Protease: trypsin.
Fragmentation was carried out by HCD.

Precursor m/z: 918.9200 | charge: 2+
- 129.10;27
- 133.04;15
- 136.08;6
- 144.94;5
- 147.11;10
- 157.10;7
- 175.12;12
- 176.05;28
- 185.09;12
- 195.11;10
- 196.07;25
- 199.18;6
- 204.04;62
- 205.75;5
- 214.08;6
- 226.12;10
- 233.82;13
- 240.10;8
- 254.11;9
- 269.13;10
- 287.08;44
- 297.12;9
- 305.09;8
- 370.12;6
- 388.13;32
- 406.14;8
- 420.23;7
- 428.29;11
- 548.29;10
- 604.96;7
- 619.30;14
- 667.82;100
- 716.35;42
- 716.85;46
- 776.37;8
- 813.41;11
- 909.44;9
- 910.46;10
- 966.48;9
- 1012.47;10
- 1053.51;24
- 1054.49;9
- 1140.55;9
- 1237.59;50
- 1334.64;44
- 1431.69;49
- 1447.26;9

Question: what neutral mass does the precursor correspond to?
In daltons, 1835.825, from (m/z − 1.00728) × 2.

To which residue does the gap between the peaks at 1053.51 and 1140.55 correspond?
The match is serine (S): gap 87.04, residue mass 87.03.

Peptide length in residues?
16 residues.

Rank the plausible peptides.
[Carbamyl]-C[Carbamidomethyl]TTPPPSSGPTYQC[Carbamidomethyl]LK (confident, 99%)

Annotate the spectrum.
y1 = 147.11, y3 = 420.23, y4 = 548.29, y7 = 909.44, y8 = 966.48, y9 = 1053.51, y10 = 1140.55, y11 = 1237.59, y11++ = 619.30, y12 = 1334.64, y12++ = 667.82, y13 = 1431.69, y13++ = 716.35, b1 = 204.04, b2 = 305.09, b3 = 406.14, y1-H2O = 129.10, b2-H2O = 287.08, b3-H2O = 388.13, a1 = 176.05, internal PS = 185.09, internal PP = 195.11, immonium C(cam) = 133.04, immonium Y = 136.08, y13++ isotope = 716.85